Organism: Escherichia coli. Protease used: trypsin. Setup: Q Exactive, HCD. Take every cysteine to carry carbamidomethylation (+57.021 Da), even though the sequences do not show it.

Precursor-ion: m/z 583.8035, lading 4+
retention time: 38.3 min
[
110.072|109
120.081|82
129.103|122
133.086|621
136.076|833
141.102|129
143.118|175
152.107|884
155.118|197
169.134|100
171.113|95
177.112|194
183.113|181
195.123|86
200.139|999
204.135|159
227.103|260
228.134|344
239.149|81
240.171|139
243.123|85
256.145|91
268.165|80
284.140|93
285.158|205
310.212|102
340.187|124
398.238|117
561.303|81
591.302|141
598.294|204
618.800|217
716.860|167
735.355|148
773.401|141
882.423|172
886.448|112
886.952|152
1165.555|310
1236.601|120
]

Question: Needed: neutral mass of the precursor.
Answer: 2331.185 Da, where the mass equals 4 times (m/z − 1.00728).

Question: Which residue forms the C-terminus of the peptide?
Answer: K (lysine).

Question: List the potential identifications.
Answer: NIGIYPEIK(cr)APWFHHQEGK (0.99)

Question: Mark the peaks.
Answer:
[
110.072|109 imm H
120.081|82 imm F
129.103|122 y1-H2O
133.086|621 ?
136.076|833 imm Y
141.102|129 ?
143.118|175 int. IG-CO
152.107|884 ?
155.118|197 ?
169.134|100 ?
171.113|95 int. IG
177.112|194 ?
183.113|181 ?
195.123|86 ?
200.139|999 a2
204.135|159 y2
227.103|260 int. PE
228.134|344 b2
239.149|81 ?
240.171|139 int. K(cr)A-CO
243.123|85 ?
256.145|91 int. PW-CO
268.165|80 int. K(cr)A
284.140|93 int. PW
285.158|205 b3
310.212|102 int. IK(cr)
340.187|124 int. PEI
398.238|117 b4
561.303|81 b5
591.302|141 y14(3+)
598.294|204 y5
618.800|217 y10(2+)
716.860|167 y11(2+)
735.355|148 y6
773.401|141 y12(2+)
882.423|172 y7
886.448|112 y14(2+)
886.952|152 y14(2+) isotope
1165.555|310 y9
1236.601|120 y10
]

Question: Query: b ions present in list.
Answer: b2, b3, b4 and b5.

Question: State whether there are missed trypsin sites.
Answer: No missed sites.

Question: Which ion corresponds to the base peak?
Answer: The signal at m/z 200.139 is annotated a2: the first 2 residues (NI), charge 1+, minus CO.

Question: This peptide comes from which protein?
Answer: Glycerophosphodiester phosphodiesterase, periplasmic (glpQ, P09394), residues 165 to 183.